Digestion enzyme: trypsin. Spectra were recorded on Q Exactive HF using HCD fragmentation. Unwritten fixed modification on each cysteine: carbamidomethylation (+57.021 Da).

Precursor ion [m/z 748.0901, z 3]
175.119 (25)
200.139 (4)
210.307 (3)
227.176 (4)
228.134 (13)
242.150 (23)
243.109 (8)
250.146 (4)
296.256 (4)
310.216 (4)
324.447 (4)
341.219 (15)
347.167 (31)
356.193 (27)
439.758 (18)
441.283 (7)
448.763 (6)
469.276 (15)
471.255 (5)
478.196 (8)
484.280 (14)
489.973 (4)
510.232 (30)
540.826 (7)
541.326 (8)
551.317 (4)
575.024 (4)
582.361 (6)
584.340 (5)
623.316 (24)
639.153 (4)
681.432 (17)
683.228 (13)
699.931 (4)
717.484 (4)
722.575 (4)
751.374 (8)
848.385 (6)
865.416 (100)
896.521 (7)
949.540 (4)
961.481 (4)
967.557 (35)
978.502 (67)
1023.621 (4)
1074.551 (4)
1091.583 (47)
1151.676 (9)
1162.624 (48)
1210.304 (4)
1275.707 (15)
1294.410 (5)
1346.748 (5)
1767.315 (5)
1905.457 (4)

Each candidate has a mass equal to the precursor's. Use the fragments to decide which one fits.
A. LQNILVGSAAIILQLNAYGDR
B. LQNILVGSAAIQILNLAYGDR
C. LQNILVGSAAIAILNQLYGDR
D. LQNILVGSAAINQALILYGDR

C fits best.

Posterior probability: 99%
Annotation:
865.416: y7
978.502: y8
1162.624: y10
1091.583: y9
967.557: b10
347.167: y3
510.232: y4
356.193: b3
175.119: y1
623.316: y5
242.150: b2
681.432: b6
341.219: internal NIL
1275.707: y11
469.276: b4
228.134: internal NI
1151.676: b12
243.109: internal QN
751.374: y6
441.283: a4
896.521: b9
582.361: b5
848.385: y7-17
1346.748: y12
949.540: b10-18
961.481: y8-17
1074.551: y9-17
227.176: internal IL
200.139: internal NI-28